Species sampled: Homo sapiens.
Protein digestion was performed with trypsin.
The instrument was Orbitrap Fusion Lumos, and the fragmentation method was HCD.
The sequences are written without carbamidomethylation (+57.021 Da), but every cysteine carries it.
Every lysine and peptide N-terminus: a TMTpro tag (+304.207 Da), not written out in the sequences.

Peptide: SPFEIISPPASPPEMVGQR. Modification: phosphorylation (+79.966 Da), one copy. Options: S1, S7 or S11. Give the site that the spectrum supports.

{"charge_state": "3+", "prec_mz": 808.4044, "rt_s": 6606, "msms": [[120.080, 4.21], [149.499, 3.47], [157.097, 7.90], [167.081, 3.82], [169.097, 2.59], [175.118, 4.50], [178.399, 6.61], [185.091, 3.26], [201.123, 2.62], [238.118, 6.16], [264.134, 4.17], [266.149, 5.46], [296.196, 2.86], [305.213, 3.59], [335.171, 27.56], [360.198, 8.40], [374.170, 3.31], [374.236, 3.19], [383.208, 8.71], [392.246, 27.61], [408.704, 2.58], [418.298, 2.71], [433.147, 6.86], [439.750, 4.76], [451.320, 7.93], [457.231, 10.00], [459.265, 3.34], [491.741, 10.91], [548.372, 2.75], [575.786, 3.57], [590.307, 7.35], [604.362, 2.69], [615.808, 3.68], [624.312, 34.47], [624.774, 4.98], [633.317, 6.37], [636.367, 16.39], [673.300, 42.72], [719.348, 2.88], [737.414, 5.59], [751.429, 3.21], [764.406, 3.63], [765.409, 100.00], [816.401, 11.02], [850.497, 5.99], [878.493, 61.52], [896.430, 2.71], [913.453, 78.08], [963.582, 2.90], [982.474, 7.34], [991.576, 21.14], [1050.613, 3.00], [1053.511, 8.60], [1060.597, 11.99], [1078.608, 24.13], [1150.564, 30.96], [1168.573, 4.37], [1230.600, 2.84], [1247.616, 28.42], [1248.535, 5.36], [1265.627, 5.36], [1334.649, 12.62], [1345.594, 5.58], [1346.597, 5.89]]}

With the modification at S11, the peptide reads SPFEIISPPAS(ph)PPEMVGQR. When tested against y(12)++ at 673.300, b(7)+ at 1078.608 and y(12)+ at 1345.594, the placement at S11 holds and the placement at S7 does not. Ion evidence (y(12)++ at 673.300, b(4)+ at 765.409 and b(5)+ at 878.493) fits S11, not S1.

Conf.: 0.99
Peak labels: 765.41 -> b(4)+; 913.45 -> y(8)+; 878.49 -> b(5)+; 673.30 -> y(12)++; 624.31 -> y(12)-H3PO4++; 1150.56 -> y(11)-H3PO4+; 1247.62 -> y(12)-H3PO4+; 392.25 -> b(1)+; 1078.61 -> b(7)+; 991.58 -> b(6)+; 636.37 -> b(3)+; 1334.65 -> y(13)-H3PO4+; 1060.60 -> b(7)-H2O+; 816.40 -> y(7)+; 491.74 -> y(9)-H3PO4++; 457.23 -> y(8)++; 1053.51 -> y(10)-H3PO4+; 360.20 -> y(3)+; 157.10 -> internal VG; 590.31 -> y(5)+; 982.47 -> y(9)-H3PO4+; 433.15 -> internal PPAS(ph); 850.50 -> a(5)+; 1346.60 -> y(12)+ isotope; 737.41 -> a(4)+; 1345.59 -> y(12)+; 266.15 -> internal PPA; 1248.54 -> y(11)+; 624.77 -> y(11)++; 175.12 -> y(1)+; 120.08 -> Imm-F; 167.08 -> internal SP-H2O; 305.21 -> cleaved tag; 575.79 -> y(11)-H3PO4++; 459.27 -> y(4)+; 374.17 -> internal PFE; 185.09 -> internal SP; 1050.61 -> a(7)+; 963.58 -> a(6)+; 719.35 -> y(6)+; 896.43 -> y(8)-NH3+; 201.12 -> internal IS; 169.10 -> internal PA; 408.70 -> y(7)++